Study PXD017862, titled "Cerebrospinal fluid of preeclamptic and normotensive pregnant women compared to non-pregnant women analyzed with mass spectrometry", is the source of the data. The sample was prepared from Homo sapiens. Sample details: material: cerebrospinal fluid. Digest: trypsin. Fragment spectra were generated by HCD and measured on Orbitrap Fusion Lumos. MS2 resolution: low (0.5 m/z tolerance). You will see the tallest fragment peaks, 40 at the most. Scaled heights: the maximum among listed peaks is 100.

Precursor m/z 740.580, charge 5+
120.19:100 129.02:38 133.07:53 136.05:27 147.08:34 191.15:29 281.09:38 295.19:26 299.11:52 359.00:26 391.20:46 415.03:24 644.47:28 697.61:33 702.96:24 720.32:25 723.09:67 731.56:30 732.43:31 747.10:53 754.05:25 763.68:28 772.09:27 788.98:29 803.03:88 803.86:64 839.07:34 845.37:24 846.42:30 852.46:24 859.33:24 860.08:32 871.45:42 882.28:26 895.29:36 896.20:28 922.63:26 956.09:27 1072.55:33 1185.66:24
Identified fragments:
y1	147.08
y7	871.45
y10²⁺	644.47
y13²⁺	846.42
y14²⁺	882.28
y23³⁺	922.63
b3	391.20
b5²⁺	281.09
b14²⁺	803.03
b15²⁺	859.33
b16²⁺	895.29
y1-H2O	129.02
Imm-F	120.19
Imm-Y	136.05
Top candidate: FKDLGEENFKALVLIAFAQYLQQC(+57.02)PFEDHVK selected as M+1 [tentative, 55%]; alternatively FKDLGEEN(+0.98)FKALVLIAFAQYLQQC(+57.02)PFEDHVK [speculative, 20%]
Measured neutral mass: 3697.864 Da (M+1 peak)